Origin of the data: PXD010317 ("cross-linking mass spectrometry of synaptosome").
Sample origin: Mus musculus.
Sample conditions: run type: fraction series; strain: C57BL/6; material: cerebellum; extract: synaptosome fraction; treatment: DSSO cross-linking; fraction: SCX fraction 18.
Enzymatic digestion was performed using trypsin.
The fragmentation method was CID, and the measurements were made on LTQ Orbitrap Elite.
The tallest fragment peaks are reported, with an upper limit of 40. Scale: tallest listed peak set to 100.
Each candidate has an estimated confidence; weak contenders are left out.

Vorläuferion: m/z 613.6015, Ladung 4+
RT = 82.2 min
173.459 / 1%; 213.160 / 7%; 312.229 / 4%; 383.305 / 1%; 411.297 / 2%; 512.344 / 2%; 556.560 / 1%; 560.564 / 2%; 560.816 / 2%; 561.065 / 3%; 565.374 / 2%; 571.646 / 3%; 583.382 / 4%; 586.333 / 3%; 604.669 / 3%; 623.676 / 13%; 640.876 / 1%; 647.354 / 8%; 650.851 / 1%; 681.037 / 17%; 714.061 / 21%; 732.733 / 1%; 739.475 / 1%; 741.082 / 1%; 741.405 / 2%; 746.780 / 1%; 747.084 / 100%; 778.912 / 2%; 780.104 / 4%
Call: IVVVTAGVRQQEGESRLNLVQR (confidence 0.99)
Molecular formula: C104H183N35O33; Share of listed intensity explained: 96%; Backbone bonds with an ion: 11 of 21; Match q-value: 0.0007; From protein: L-lactate dehydrogenase B chain (Ldhb, P16125); Neutral mass: 2450.377 Da; Residues the ladder does not order: G13-R22
Fragment assignments:
| m/z | ion |
|---|---|
| 213.160 | b2 |
| 312.229 | b3 |
| 383.305 | a4 |
| 411.297 | b4 |
| 512.344 | b5 |
| 560.564 | y20++++ |
| 560.816 | y20++++ isotope |
| 561.065 | y20++++ 2nd isotope |
| 565.374 | b6-H2O |
| 571.646 | y14+++ |
| 583.382 | b6 |
| 586.333 | y10++ |
| 604.669 | y15+++ |
| 623.676 | y16+++ |
| 640.876 | b12++ |
| 647.354 | y17+++ |
| 650.851 | y11++ |
| 681.037 | y18+++ |
| 714.061 | y19+++ |
| 739.475 | b8 |
| 747.084 | y20+++ |
| 778.912 | y13++ |
| 780.104 | y21+++ |